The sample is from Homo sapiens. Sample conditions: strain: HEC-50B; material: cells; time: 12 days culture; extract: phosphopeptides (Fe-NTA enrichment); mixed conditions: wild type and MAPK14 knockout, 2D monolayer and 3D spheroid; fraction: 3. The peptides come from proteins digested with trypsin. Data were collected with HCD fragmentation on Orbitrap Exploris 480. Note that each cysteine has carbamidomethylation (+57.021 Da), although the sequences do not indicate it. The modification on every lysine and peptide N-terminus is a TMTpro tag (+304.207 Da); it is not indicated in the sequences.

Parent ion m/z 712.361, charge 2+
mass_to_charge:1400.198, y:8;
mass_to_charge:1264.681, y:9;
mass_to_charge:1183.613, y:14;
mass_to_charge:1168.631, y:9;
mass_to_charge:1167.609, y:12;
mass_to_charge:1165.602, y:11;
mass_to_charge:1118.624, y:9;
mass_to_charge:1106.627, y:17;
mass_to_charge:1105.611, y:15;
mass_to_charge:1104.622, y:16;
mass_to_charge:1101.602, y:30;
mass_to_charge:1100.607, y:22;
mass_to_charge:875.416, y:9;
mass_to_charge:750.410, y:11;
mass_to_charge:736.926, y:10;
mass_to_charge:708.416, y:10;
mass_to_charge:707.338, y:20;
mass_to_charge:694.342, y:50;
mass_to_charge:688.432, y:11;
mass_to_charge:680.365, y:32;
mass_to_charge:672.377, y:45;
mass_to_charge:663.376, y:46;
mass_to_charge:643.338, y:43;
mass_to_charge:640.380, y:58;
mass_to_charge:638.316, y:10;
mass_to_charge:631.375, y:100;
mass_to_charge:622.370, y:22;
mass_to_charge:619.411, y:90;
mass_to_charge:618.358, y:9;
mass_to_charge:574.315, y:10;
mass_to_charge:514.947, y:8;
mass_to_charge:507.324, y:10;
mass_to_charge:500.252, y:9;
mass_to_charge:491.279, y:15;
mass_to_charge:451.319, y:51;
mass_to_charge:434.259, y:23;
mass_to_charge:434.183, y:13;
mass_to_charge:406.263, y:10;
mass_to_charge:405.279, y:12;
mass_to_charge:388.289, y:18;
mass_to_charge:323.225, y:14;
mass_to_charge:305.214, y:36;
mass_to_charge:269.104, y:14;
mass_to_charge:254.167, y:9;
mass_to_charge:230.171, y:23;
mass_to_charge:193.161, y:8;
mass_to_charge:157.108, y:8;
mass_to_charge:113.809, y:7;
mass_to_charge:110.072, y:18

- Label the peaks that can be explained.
  y1 +K (451.319) | y3 +PA (619.411) | b1 +E (434.259) | b2 +G (491.279) | b3 +M[Oxidation] (638.316) | y4-H3PO4 (688.432) | b3-CH4SO (574.315) | b4-H3PO4 (707.338) | a1 (406.263) | prec-H3PO4 2+ (663.376) | prec-CH4SO 2+ (680.365) | tag ion (305.214)

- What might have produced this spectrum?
  EGM[Oxidation]S[Phospho]PAK
Confidence: 0.99

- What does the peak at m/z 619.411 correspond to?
  The peak at m/z 619.411 is y3: the last 3 residues (PAK), charge 1+.

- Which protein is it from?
  Serine/threonine-protein kinase PRP4 homolog (PRP4K, Q13523), residues 90 to 96.

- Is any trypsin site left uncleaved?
  None.